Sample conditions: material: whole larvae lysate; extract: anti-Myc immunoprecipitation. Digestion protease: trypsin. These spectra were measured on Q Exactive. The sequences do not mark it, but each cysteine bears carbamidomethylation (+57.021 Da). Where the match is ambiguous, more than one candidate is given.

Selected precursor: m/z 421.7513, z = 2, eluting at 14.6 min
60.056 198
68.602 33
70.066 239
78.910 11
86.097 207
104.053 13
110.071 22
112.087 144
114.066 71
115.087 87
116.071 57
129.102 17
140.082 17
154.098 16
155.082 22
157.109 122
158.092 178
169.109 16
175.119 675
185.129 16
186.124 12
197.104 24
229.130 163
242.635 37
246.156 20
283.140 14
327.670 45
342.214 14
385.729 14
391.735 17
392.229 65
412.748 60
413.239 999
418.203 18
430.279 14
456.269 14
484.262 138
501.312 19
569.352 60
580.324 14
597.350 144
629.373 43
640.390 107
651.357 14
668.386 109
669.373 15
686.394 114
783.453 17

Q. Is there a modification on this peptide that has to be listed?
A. No, nothing to report.

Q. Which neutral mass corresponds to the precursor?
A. Taking the proton mass 1.00728 off the m/z and then multiplying by 2 gives 841.488 Da.

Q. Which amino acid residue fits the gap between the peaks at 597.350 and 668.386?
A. The interval measures 71.036 and matches alanine (A), residue mass 71.037.

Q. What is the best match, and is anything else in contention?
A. {"RGQAALAR": "almost certain"}

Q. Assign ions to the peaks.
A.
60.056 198 unassigned
68.602 33 unassigned
70.066 239 unassigned
78.910 11 unassigned
86.097 207 imm. L/I
104.053 13 unassigned
110.071 22 unassigned
112.087 144 imm. R-NH3
114.066 71 unassigned
115.087 87 unassigned
116.071 57 unassigned
129.102 17 unassigned
140.082 17 unassigned
154.098 16 unassigned
155.082 22 unassigned
157.109 122 y1-H2O
158.092 178 y1-NH3
169.109 16 unassigned
175.119 675 y1
185.129 16 internal-AL
186.124 12 unassigned
197.104 24 b2-NH3
229.130 163 y2-NH3
242.635 37 b5(2+)
246.156 20 y2
283.140 14 unassigned
327.670 45 unassigned
342.214 14 y3-NH3
385.729 14 unassigned
391.735 17 unassigned
392.229 65 unassigned
412.748 60 precursor-H2O(2+)
413.239 999 precursor-NH3(2+)
418.203 18 unassigned
430.279 14 y4
456.269 14 a5
484.262 138 b5
501.312 19 y5
569.352 60 a6
580.324 14 b6-NH3
597.350 144 b6
629.373 43 y6
640.390 107 a7
651.357 14 b7-NH3
668.386 109 b7
669.373 15 y7-NH3
686.394 114 y7
783.453 17 unassigned

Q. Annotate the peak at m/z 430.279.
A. m/z 430.279 is due to y4, that is, the last 4 residues (ALAR), charge 1+.